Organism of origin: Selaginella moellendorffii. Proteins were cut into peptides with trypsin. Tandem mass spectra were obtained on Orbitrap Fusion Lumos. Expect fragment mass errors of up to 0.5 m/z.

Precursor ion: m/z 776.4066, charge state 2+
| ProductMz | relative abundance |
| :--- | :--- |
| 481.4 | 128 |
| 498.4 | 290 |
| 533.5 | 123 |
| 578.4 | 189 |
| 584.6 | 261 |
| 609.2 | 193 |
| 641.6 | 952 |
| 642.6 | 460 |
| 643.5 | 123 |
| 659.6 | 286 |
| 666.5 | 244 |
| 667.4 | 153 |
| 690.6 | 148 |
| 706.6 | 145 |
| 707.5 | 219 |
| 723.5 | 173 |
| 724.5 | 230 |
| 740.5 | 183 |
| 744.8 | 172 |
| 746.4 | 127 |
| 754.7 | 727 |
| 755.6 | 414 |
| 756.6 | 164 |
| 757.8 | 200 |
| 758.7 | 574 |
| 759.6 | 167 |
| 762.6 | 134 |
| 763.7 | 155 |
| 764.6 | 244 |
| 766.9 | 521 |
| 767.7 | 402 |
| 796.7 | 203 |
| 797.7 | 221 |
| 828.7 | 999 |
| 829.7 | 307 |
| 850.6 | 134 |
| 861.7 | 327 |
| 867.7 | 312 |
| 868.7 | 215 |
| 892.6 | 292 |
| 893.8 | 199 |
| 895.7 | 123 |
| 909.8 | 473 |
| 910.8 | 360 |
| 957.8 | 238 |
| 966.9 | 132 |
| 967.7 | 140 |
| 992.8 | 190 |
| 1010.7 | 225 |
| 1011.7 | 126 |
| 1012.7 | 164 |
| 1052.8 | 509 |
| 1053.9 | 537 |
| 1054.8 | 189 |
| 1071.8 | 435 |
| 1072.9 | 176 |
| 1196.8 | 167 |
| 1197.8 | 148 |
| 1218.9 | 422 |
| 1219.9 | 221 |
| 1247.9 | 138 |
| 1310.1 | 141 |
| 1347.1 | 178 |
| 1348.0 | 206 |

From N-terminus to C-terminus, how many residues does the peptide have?
Its length is 14 residues.

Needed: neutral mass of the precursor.
Using (m/z − 1.00728) × 2, the mass is 1550.799 Da.

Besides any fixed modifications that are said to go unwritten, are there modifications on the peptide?
No, none.

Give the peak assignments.
- 828.7: y8+
- 1071.8: y10+
- 1218.9: y11+
- 829.7: y8+ isotope
- 892.6: a8+
- 659.6: y12++
- 957.8: y9+
- 724.5: b6+
- 1219.9: y11+ isotope
- 707.5: b6-NH3+
- 578.4: b5-NH3+
- 1072.9: y10+ isotope
- 1247.9: b11+
- 481.4: b4+
- 533.5: y5+

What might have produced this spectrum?
SFVFNEPVVVESAK - almost certain